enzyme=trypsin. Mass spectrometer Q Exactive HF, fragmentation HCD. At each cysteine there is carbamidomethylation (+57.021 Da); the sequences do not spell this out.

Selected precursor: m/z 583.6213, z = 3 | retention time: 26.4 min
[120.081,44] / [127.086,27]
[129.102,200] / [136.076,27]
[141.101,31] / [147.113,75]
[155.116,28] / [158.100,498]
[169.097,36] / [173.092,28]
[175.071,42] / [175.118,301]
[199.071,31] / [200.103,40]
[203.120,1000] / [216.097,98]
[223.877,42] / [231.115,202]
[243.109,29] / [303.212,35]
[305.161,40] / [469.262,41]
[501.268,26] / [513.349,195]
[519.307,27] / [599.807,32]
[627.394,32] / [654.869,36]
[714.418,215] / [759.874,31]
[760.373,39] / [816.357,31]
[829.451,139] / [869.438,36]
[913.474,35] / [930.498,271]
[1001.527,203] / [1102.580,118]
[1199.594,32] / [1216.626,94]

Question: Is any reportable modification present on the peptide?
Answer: No reportable modification.

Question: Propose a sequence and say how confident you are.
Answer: MVSSQNTATDSNPLKR, 99%

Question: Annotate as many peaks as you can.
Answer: y1+ 175.12, y2+ 303.21, y4+ 513.35, y5+ 627.39, y6+ 714.42, y7+ 829.45, y8+ 930.50, y9+ 1001.53, y9++ 501.27, y10+ 1102.58, y11+ 1216.63, y14++ 759.87, b2+ 231.12, y8-NH3+ 913.47, y11-NH3+ 1199.59, y11-H2O++ 599.81, a2+ 203.12, TA internal 173.09, SS internal 175.07, SQ internal 216.10, QN internal 243.11, y14++ isotope 760.37

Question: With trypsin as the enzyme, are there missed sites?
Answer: 1, after K15.

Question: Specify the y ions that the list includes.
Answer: y1, y2, y4, y5, y6, y7, y8, y9, y10, y11 and y14.

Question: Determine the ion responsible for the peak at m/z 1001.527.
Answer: m/z 1001.527 corresponds to y9+, i.e. the last 9 residues (ATDSNPLKR), charge 1+.

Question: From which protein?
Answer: Transcription initiation factor TFIID subunit 9B (Taf9b, Q6NZA9), residues 223 to 238.